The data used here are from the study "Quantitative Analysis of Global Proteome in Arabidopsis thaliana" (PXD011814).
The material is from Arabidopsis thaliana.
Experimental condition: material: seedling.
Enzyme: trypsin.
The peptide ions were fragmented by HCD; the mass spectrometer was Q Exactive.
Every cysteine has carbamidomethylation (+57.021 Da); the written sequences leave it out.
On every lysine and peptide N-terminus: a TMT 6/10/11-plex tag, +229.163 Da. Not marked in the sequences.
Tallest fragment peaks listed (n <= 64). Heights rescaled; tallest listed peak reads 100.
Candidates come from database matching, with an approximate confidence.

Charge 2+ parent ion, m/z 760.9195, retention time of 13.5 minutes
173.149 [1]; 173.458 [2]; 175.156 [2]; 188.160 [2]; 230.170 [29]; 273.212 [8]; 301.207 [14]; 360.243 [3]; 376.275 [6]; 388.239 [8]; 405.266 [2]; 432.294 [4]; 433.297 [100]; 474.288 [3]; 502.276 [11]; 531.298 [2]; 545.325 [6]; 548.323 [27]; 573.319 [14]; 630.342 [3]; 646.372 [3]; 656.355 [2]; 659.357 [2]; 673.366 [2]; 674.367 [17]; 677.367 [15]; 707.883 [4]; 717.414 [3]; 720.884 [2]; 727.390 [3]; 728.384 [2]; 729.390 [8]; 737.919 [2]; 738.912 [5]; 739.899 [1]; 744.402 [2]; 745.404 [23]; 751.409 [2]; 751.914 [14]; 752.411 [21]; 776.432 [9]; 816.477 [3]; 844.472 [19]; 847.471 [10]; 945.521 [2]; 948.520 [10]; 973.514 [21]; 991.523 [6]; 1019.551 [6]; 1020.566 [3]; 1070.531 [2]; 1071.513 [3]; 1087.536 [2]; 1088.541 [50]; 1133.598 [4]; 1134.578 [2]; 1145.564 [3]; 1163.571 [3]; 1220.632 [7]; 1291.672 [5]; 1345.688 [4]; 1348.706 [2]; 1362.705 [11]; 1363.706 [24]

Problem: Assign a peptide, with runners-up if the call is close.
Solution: ASNATAVEN(deam)GK
Probability: 99%
Lower-ranked matches: none found

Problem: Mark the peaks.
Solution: y1+ (376.28); y2+ (433.30); y3+ (548.32); y4+ (677.37); y5+ (776.43); y6+ (847.47); y7+ (948.52); y8+ (1019.55); y9+ (1133.60); y10+ (1220.63); b1+ (301.21); b2+ (388.24); b4+ (573.32); b5+ (674.37); b6+ (745.40); b7+ (844.47); b8+ (973.51); b9+ (1088.54); b10+ (1145.56); y3-NH3+ (531.30); y4-H2O+ (659.36); b5-H2O+ (656.36); b6-H2O+ (727.39); b6-NH3+ (728.38); b9-H2O+ (1070.53); b9-NH3+ (1071.51); a1+ (273.21); a2+ (360.24); a3+ (474.29); a4+ (545.33); a5+ (646.37); a6+ (717.41); a7+ (816.48); a8+ (945.52); prec-H2O++ (751.91); prec-NH3++ (752.41); cleaved tag (230.17)

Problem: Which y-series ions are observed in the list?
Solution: y1, y2, y3, y4, y5, y6, y7, y8, y9 and y10.

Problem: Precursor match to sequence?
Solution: The m/z calculates to 760.9197, so the error is -0.2 ppm.

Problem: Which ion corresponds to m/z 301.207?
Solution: For m/z 301.207, the assignment is b1+: the first residue (A), charge 1+.

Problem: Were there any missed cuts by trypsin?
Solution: Missed cleavages: none.